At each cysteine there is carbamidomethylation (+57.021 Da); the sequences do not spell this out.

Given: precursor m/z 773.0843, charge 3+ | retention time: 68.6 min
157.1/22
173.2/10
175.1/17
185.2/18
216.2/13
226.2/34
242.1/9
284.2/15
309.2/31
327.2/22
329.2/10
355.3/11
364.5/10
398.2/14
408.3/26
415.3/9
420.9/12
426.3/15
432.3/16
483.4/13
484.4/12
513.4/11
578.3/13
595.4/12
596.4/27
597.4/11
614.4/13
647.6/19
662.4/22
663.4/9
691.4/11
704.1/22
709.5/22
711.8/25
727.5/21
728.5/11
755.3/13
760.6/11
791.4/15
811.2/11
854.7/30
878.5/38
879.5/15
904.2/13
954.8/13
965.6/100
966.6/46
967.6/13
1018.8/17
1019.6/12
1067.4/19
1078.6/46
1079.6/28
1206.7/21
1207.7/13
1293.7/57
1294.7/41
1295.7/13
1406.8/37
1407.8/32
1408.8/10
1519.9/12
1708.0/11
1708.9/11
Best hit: IAPGATVSTILSQLSSETEKER
How sure: almost certain, 99%
Alternative assignments: none
Modified residues: none; Theoretical neutral mass: 2316.2173 Da; Intensity explained: 64%; Bonds covered: 17 of 21; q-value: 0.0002; From protein: NAD-dependent epimerase/dehydratase domain-containing protein (Tb04.2L9.850, Q581S7); Protein positions: 101-122
What each peak is: 157.1 = y1-H2O+ or a2+ | 175.1 = y1+ | 185.2 = b2+ | 415.3 = y3-NH3+ | 432.3 = y3+ | 483.4 = y8++ or a6+ | 647.6 = y11++ | 662.4 = y5+ | 663.4 = y5+ M+1 | 704.1 = y12++ | 711.8 = b15-H2O++ or y20+++ | 760.6 = y13++ | 791.4 = y6+ | 811.2 = y14++ | 854.7 = y15++ | 878.5 = y7+ | 879.5 = y7+ M+1 | 904.2 = y16++ | 954.8 = y17++ | 965.6 = y8+ | 966.6 = y8+ M+1 | 1018.8 = y19++ | 1067.4 = y20++ | 1078.6 = y9+ | 1079.6 = y9+ M+1 | 1206.7 = y10+ | 1207.7 = y10+ M+1 | 1293.7 = y11+ | 1294.7 = y11+ M+1 | 1406.8 = y12+ | 1407.8 = y12+ M+1 | 1519.9 = y13+ | 1708.0 = y15+ | 1708.9 = y15+ M+1

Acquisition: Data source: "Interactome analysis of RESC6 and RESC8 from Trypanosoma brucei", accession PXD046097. Source organism: Trypanosoma brucei. The sample: strain: procyclic form 29-13; material: mitochondrial extract; extract: streptavidin pulldown of biotinylated proteins; genotype: RESC8-TurboID, RESC14 RNAi. Cleavage enzyme: trypsin. The instrument in this experiment was Orbitrap Fusion Lumos; ions were fragmented by HCD. Expect fragment mass errors of up to 0.5 m/z.